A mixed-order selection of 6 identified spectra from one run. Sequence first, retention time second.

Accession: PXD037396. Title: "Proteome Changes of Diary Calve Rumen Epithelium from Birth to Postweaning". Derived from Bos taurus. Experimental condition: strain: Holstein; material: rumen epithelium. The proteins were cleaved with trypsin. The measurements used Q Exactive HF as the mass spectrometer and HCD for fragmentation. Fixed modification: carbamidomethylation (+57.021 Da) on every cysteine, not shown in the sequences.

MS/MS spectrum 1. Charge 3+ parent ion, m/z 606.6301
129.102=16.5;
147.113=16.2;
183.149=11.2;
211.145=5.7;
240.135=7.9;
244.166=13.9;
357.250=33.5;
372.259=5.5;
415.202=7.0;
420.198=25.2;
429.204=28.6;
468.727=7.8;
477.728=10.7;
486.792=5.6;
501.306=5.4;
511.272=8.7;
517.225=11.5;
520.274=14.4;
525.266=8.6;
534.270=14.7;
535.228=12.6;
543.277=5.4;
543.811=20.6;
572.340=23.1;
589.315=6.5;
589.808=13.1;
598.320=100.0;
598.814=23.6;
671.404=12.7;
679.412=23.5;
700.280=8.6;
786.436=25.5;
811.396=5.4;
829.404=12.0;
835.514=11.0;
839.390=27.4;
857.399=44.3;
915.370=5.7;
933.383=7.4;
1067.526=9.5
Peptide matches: {"ESKDEETNVDVAEKPK": 0.99}
Ions assigned:
786.436  y7
572.340  y5
129.102  y1-H2O
147.113  y1
244.166  y2
671.404  y6
700.280  b6-H2O
933.383  b8
915.370  b8-H2O
372.259  y3
501.306  y4
RT (min): 9.8

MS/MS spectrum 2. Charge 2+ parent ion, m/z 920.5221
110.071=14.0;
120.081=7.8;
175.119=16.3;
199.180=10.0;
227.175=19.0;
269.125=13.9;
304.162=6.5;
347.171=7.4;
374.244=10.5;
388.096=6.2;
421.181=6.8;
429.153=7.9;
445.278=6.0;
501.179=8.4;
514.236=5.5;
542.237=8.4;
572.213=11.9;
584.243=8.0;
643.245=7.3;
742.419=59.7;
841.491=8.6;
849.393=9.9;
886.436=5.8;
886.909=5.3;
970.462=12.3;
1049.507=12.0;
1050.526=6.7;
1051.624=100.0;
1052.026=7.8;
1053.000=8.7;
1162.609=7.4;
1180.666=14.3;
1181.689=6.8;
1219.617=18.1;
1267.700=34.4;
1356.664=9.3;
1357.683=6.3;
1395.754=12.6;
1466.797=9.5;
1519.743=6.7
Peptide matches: {"ILFAQSEPLVPSAGALAR": 0.99}
Ions assigned:
1051.624  y11
742.419  y8
1267.700  y13
227.175  b2
175.119  y1
1180.666  y12
1395.754  y14
374.244  b3
199.180  a2
1466.797  y15
841.491  y9
120.081  F immonium
347.171  internal FAQ
445.278  b4
RT (min): 51.4

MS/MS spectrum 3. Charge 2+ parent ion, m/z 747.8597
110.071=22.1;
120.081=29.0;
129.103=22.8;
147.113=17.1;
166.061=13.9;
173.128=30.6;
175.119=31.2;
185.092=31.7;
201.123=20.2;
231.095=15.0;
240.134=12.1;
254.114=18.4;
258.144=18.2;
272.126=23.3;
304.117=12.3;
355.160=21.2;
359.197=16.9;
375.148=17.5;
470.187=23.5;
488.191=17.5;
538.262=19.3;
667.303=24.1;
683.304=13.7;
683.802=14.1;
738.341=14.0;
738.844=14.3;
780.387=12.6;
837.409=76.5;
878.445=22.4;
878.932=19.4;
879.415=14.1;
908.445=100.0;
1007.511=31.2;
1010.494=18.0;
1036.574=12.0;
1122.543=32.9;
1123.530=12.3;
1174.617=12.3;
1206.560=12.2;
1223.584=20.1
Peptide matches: {"(+42.01)-AASTDVAGLEESFR": 0.99}
Ions assigned:
908.445  y8
837.409  y7
1122.543  y10
185.092  b2
175.119  y1
1007.511  y9
120.081  F immonium
667.303  y5
470.187  b5-H2O
272.126  b3
355.160  b4-H2O
1223.584  y11
538.262  y4
254.114  b3-H2O
488.191  b5
375.148  internal ASTD
738.844  parent-H2O++
780.387  y6
1206.560  y11-NH3
RT (min): 51.0

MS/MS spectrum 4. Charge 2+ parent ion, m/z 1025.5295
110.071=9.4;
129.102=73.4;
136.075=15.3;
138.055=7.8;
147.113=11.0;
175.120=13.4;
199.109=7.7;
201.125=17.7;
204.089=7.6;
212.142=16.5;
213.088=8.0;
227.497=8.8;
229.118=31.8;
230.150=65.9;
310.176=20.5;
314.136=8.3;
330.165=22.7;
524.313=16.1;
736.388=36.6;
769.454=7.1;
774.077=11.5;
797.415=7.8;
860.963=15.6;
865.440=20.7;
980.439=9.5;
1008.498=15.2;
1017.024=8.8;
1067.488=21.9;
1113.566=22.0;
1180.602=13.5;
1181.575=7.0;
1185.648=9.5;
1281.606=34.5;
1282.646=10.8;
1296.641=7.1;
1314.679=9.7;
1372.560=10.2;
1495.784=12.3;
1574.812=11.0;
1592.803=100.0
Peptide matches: {"DLTKPTITISDEPDTLYK": 0.99}
Ions assigned:
1592.803  y14
129.102  y1-H2O
230.150  internal TK
736.388  y6
1281.606  y11
229.118  b2
330.165  b3
1067.488  y9
865.440  y7
310.176  y2
201.125  a2
524.313  y4
860.963  y15++
136.075  Y immonium
147.113  y1
1574.812  y14-H2O
1314.679  b12
1185.648  b11
980.439  y8
1017.024  parent-NH3++
314.136  internal PDT
213.088  internal PD
199.109  internal PT
769.454  b7
RT (min): 40.4

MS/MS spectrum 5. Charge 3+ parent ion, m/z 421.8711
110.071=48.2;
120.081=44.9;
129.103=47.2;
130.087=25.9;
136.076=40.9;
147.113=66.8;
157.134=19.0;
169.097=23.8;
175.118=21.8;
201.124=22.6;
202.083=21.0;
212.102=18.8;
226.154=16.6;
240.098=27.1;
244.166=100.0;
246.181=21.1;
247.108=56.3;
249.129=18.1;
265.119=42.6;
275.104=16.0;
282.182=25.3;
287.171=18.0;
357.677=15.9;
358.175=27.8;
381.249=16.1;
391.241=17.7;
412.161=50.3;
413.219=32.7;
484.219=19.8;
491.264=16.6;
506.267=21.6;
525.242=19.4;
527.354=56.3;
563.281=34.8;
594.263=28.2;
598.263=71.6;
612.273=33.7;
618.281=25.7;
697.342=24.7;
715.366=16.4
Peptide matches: {"EYHISAGDFPK": 0.99}
Ions assigned:
244.166  y2
147.113  y1
412.161  b3-H2O
110.071  H immonium
129.103  y1-H2O
120.081  F immonium
265.119  a2
136.076  Y immonium
563.281  y5
612.273  b5-H2O
130.087  y1-NH3
201.124  internal IS
506.267  y4
525.242  b4-H2O
391.241  y3
226.154  y2-H2O
275.104  b2-H2O
RT (min): 28.0

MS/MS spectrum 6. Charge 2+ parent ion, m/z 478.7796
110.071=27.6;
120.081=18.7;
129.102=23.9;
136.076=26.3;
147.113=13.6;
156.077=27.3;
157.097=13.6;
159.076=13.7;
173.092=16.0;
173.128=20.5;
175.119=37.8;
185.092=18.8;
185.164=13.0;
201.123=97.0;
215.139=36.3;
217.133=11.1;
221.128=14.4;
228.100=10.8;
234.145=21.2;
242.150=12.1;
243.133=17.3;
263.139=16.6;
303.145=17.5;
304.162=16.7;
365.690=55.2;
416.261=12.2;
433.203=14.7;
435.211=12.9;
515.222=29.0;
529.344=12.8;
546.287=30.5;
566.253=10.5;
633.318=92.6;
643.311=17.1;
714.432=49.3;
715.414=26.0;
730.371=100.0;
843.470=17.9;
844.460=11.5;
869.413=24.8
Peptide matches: {"LEGQLAGLR": 0.99}
Ions assigned:
714.432  y7
175.119  y1
215.139  a2
843.470  y8
243.133  b2
529.344  y5
416.261  y4
RT (min): 25.4